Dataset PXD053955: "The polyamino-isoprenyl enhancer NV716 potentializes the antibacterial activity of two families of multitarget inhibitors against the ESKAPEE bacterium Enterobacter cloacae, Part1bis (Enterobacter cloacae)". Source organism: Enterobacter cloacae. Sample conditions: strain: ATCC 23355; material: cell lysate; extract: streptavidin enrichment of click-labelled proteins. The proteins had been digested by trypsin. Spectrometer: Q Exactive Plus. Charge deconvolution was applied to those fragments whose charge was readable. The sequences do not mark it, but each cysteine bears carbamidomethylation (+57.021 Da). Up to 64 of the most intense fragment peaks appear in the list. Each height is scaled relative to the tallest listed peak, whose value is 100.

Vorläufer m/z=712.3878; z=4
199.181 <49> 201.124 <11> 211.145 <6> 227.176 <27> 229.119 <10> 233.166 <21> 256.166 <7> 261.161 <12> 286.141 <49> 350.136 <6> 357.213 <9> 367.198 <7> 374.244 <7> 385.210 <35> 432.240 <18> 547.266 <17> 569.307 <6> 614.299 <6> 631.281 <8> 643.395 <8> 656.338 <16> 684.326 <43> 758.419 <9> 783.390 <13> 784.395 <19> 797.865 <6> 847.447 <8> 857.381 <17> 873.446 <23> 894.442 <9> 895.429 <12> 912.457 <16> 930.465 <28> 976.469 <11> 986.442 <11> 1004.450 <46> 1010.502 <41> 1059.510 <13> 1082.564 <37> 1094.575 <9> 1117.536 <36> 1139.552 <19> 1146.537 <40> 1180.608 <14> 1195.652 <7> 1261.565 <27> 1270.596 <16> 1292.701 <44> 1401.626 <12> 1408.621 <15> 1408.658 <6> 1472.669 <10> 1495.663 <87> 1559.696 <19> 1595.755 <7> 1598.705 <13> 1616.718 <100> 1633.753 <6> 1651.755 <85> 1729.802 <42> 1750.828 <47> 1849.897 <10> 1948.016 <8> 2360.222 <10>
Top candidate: ILFLNNAINHGIFSPLGIQQSHDLGK
Confidence: high
Molecular formula: C130H204N36O36; Monoisotopic mass: 2845.5239 Da; Precursor mass error: -0.6 ppm; Matched intensity: 24%; Backbone bonds with an ion: 11 of 25; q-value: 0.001; Measured neutral mass: 2845.522 Da; Order taken from the database: N5-I8, N9-S14, G17-I18, H22-K26
Ion assignments:
199.181 a2
227.176 b2
286.141 DLG internal
374.244 b3
569.307 y5
656.338 y6
784.395 y7
894.442 y8-H2O
895.429 y8-NH3
912.457 y8
1082.564 y10
1180.608 y22(2+)
1195.652 y11
1292.701 y12
1948.016 y18
2360.222 y22